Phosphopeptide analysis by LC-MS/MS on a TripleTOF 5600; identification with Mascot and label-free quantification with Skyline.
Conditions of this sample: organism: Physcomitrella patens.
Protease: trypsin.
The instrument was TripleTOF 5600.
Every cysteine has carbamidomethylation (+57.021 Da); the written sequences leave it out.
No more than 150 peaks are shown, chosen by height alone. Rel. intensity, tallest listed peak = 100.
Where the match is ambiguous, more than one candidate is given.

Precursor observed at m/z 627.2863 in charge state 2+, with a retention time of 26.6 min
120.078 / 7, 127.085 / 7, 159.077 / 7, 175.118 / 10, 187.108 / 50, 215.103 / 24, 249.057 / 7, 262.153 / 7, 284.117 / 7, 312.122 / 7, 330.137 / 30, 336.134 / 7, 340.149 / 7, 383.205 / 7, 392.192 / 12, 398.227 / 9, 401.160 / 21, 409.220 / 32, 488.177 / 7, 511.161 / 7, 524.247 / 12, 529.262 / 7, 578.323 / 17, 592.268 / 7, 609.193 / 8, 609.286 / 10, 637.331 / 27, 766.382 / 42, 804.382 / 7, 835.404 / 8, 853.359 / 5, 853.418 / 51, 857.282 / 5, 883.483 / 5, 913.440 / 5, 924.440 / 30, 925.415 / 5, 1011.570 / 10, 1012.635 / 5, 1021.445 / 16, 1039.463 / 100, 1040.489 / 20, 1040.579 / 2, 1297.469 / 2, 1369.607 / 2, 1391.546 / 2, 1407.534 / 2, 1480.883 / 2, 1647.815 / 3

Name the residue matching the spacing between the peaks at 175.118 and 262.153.
The step is 87.035; serine (S) has residue mass 87.032 and matches it.

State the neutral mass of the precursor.
By the relation M = (m/z − 1.00728) × 2, M is 1252.558 Da.

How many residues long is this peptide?
Residues: 11.

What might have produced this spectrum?
1) DVDASELDFSR	0.99

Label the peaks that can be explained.
AS internal at 159.077, y1 at 175.118, a2 at 187.108, b2 at 215.103, y2 at 262.153, b3-H2O at 312.122, y3-NH3 at 392.192, b4 at 401.160, y3 at 409.220, y4 at 524.247, y5 at 637.331, y6 at 766.382, y7-H2O at 835.404, y7 at 853.418, y8 at 924.440, y9-H2O at 1021.445, y9 at 1039.463

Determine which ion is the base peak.
The peak at m/z 1039.463 comes from y9, that is, the last 9 residues (DASELDFSR), charge 1+.

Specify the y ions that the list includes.
y1, y2, y3, y4, y5, y6, y7, y8 and y9.

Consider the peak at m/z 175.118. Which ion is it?
That's y1 at m/z 175.118, in other words the last residue (R), charge 1+.

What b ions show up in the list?
b2 and b4.